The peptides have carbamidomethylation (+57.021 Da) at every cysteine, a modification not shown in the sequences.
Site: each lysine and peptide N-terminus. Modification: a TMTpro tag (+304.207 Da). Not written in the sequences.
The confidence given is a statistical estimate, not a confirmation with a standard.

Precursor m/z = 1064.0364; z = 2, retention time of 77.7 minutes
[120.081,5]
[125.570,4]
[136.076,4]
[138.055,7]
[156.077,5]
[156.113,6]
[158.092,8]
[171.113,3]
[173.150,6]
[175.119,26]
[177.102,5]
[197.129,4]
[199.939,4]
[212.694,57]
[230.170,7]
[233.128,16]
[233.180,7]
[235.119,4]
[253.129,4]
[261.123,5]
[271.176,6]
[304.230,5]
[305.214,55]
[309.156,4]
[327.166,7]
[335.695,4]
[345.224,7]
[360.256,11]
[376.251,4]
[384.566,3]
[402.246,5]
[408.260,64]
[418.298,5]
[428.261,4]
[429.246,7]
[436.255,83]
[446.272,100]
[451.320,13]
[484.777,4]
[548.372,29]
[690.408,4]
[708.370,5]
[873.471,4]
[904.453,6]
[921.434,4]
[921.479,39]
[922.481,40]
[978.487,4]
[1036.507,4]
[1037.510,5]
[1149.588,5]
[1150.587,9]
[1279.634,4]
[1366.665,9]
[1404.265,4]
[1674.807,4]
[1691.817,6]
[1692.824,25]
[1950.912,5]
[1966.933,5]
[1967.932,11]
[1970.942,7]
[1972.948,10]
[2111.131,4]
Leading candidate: MPTQSELDNVFDTGLR [99%]
Elemental formula: C85[13C]7H148N22[15N]2O31S
Bond coverage: 8 of 15
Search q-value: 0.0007
Taxon: Rattus norvegicus
Precursor neutral mass: 2126.058 Da
Order not fixed by the main ion series: P2-E6, N9-V10, F11-D12, G14-L15
Labelled peaks:
120.081,immonium F
158.092,y1-17
171.113,int GL
175.119,y1
271.176,y2-17
305.214,whole tag
309.156,int PTQ-18
327.166,int PTQ
345.224,y3
408.260,a1
428.261,y4-18
429.246,y4-17
436.255,b1
446.272,y4
708.370,y6
904.453,y8-17
921.479,y8
922.481,y8 isotope
978.487,b6
1036.507,y9
1037.510,y9 isotope
1149.588,y10
1674.807,y15-17
1691.817,y15

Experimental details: Sample: Rattus norvegicus. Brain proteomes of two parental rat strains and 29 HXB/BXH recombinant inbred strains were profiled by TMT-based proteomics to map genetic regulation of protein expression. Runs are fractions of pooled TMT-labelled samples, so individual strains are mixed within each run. Recorded for this sample: material: whole brain. Peptides were produced with trypsin as the protease. Which instrument and fragmentation? Orbitrap Fusion and HCD.